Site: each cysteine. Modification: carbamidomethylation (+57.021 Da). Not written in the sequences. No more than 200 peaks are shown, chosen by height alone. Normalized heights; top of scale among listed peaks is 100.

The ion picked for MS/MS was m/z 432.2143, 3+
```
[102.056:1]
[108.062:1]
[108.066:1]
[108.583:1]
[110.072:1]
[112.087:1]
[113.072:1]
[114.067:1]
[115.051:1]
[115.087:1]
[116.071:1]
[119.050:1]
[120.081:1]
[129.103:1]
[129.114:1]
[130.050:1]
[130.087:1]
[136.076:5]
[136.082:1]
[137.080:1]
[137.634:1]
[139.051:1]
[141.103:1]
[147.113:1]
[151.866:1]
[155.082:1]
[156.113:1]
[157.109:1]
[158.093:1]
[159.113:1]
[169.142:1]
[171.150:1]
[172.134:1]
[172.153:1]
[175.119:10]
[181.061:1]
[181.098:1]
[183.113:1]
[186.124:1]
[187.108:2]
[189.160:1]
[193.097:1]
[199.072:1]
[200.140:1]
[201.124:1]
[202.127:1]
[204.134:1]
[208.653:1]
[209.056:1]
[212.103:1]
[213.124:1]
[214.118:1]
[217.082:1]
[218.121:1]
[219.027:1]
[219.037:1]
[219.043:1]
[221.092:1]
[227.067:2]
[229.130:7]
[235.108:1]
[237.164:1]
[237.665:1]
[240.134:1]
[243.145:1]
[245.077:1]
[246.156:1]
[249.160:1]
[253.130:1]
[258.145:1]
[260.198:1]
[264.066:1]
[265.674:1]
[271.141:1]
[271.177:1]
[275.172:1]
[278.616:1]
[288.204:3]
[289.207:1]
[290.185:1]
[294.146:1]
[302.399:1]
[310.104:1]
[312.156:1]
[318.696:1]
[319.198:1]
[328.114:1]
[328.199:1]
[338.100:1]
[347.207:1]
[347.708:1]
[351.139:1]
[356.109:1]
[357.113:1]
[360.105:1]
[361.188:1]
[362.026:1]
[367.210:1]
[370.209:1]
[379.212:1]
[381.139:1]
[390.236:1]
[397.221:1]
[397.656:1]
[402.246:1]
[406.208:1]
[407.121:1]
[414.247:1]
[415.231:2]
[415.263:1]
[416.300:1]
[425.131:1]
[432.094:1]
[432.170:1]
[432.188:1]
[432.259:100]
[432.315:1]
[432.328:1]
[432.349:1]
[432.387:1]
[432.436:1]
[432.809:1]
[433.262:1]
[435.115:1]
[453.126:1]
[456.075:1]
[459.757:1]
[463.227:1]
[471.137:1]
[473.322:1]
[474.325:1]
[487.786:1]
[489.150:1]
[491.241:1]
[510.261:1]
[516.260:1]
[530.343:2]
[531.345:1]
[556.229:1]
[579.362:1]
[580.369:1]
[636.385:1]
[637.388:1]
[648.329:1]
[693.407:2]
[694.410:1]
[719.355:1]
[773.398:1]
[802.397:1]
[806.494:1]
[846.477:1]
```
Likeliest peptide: EDEDIYK(gg)LR
Probability correct: 99%
Mods: a diglycine remnant of ubiquitin on K7
Formula: C55H87N15O21
Monoisotopic mass: 1293.6201 Da
Precursor mass error: +0.8 ppm
Intensity explained: 19%
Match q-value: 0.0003
From protein: Serine/threonine-protein kinase PLK2 (PLK2, Q9NYY3)
Species: Homo sapiens
Ion assignments: y1 +R 175.119, y2 +L 288.204, y3 +K(gg) 530.343, y3 2+ 265.674, y4 +Y 693.407, y4 2+ 347.207, y5 +I 806.494, b2 +ED 245.077, b4 +ED 489.150, y1-H2O 157.109, y1-NH3 158.093, y2-NH3 271.177, b2-H2O 227.067, b3-H2O 356.109, b4-H2O 471.137, a1 102.056, a2 217.082, int DED 360.105, int YK(gg) 406.208, immonium R-NH3 112.087, immonium R 129.114, immonium Y 136.076, immonium Y M+1 137.080, y2 M+1 289.207, y4 2+ M+1 347.708, b3-H2O M+1 357.113, y3 M+1 531.345, y4 M+1 694.410

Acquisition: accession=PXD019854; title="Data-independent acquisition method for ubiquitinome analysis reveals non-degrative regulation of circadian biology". Derived from Homo sapiens. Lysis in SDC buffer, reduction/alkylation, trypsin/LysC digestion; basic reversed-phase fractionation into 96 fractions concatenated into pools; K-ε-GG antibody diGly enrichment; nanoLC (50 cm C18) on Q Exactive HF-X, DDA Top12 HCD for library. Sample details: strain: U2OS; material: cells; treatment: MG132 (proteasome inhibitor); dose: 10 µM; time: 4 h; medium: DMEM with 10% fetal bovine serum; extract: diGly (K-ε-GG) antibody enrichment; fraction: pool P2. The peptides come from proteins digested with trypsin. Precursor fragmentation: HCD.